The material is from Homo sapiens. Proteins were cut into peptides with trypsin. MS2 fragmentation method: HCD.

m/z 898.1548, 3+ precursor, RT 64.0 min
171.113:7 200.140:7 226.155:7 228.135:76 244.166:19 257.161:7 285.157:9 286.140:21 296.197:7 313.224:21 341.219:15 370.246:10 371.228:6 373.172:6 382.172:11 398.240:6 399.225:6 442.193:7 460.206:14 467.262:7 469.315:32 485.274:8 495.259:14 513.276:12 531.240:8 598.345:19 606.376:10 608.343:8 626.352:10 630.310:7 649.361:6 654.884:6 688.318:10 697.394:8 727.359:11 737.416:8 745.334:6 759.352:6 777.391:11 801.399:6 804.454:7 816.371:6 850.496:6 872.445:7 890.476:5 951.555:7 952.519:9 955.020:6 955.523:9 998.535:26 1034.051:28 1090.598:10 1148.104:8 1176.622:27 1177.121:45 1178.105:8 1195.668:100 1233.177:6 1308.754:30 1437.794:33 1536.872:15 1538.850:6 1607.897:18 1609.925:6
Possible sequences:
1. GGLLGDLASSDVAVELPFTLMHPKPK (99%)
PTMs: none; Share of listed intensity explained: 81%; Cleavages seen: 18 of 25; Protein: Beta-arrestin-1 (ARRB1, P49407); Organism: Homo sapiens; Order taken from the database: G1-L3, S10-V12, P17-F18, P23-K24, P25-K26
What each peak is:
* 171.113 = int GL
* 200.140 = a3
* 226.155 = y2-18
* 228.135 = b3
* 244.166 = y2
* 286.140 = int LGD
* 313.224 = a4
* 341.219 = b4
* 370.246 = a5
* 373.172 = int SDVA
* 398.240 = b5
* 399.225 = int LLGD
* 469.315 = y4
* 485.274 = a6
* 495.259 = b6-18
* 513.276 = b6
* 598.345 = y10(2+)
* 606.376 = y5
* 608.343 = b7-18
* 626.352 = b7
* 654.884 = y11(2+)
* 697.394 = b8
* 727.359 = int PFTLMH
* 737.416 = y6
* 804.454 = y14(2+)
* 850.496 = y7
* 951.555 = y8
* 955.020 = y17(2+)
* 955.523 = y17(2+) M+1
* 998.535 = y18(2+)
* 1034.051 = y19(2+)
* 1090.598 = y20(2+)
* 1148.104 = y21(2+)
* 1176.622 = y22(2+)
* 1177.121 = y22(2+) M+1
* 1195.668 = y10
* 1233.177 = y23(2+)
* 1308.754 = y11
* 1437.794 = y12
* 1536.872 = y13
* 1607.897 = y14